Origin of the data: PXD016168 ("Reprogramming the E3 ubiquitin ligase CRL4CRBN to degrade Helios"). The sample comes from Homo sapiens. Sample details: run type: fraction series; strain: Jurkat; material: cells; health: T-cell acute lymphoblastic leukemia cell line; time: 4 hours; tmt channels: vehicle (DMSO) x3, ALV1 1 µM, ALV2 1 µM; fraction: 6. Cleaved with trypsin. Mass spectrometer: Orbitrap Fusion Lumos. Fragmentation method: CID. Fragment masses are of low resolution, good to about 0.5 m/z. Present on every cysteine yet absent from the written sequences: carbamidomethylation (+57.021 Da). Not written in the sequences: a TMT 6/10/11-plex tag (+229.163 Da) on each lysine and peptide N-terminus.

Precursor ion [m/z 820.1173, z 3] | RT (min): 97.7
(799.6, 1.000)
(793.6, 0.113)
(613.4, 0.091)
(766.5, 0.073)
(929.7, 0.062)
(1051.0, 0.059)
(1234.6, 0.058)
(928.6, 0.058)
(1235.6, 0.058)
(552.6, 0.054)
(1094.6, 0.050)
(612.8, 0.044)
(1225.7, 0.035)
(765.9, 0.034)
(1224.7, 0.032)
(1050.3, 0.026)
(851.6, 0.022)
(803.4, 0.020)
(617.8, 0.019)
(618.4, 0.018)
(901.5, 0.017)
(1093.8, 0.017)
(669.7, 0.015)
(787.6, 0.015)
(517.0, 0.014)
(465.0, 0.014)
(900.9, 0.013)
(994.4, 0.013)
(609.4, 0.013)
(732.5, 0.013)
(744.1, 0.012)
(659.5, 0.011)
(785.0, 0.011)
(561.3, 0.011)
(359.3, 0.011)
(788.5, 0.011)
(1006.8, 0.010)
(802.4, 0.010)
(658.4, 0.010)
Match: TMNTSGQTALPQAPVN[+0.9840]GLAK [0.50]
Measured neutral mass: 2457.330 Da
Fragment matches:
* 612.8 = y10 2+
* 765.9 = b13 2+
* 928.6 = y7
* 1224.7 = y10
* 1234.6 = b10